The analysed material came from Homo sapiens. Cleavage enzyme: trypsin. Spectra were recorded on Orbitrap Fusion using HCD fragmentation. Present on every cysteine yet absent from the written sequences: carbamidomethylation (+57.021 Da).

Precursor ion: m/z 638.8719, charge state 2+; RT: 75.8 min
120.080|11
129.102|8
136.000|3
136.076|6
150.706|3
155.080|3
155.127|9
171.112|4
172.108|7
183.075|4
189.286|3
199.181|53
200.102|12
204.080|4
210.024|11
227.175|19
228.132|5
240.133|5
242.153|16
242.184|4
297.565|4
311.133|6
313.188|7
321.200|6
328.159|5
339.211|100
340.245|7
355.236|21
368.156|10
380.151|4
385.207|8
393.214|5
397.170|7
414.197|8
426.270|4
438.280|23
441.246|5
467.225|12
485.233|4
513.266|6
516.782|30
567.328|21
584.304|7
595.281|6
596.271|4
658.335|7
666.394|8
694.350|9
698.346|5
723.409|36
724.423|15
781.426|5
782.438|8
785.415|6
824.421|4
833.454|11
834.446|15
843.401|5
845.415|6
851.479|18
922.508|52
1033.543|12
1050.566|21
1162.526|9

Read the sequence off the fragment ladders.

For the precursor at m/z 638.8719 in charge state 2+, the neutral mass is 1275.729 Da.

From a start of water plus a proton (19.018), the y ions read from the C-terminal end:
y1 155.127: +136.109 = K(+8.01)
y3 339.211: +184.084 = possibly P + S (order not shown)
y4 438.280: +99.069 = V
y5 567.328: +129.048 = E
y6 666.394: +99.066 = V
y7 723.409: +57.015 = G
y8 851.479: +128.070 = Q
y9 922.508: +71.029 = A
y10 1050.566: +128.058 = Q
Between the last y ion and the whole peptide (MH+): 226.17 = tentatively L/I + L/I

Stepping through the b ions from the N-terminus, beginning from a proton (1.007):
b2 227.175: +226.168 = tentatively L/I + L/I
b3 355.236: +128.061 = Q
b4 426.270: +71.034 = A

From these steps alone: [226.168 Da]QAQGVEV[184.084 Da]K[Label:13C(6)15N(2)].

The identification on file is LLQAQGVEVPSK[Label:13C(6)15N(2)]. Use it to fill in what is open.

LL accounts for the 226.168 gap (calc. 226.168).
PS accounts for the 184.084 gap (calc. 184.085).
The peptide's calculated mass is 1275.728 Da.

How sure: very strong
Identified fragments:
ion	m/z
y1	155.13
int. QA-CO	172.11
a2	199.18
int. QA	200.10
b2	227.18
int. LQA	313.19
y3-H2O	321.20
int. QAQ	328.16
y3	339.21
b3	355.24
int. GVEV	385.21
int. QGVE	414.20
b4	426.27
y4	438.28
int. LQAQ	441.25
y10-H2O++	516.78
y5	567.33
y6	666.39
y7	723.41
y8-H2O	833.45
y8-NH3	834.45
y8	851.48
y9	922.51
y10-NH3	1033.54
y10	1050.57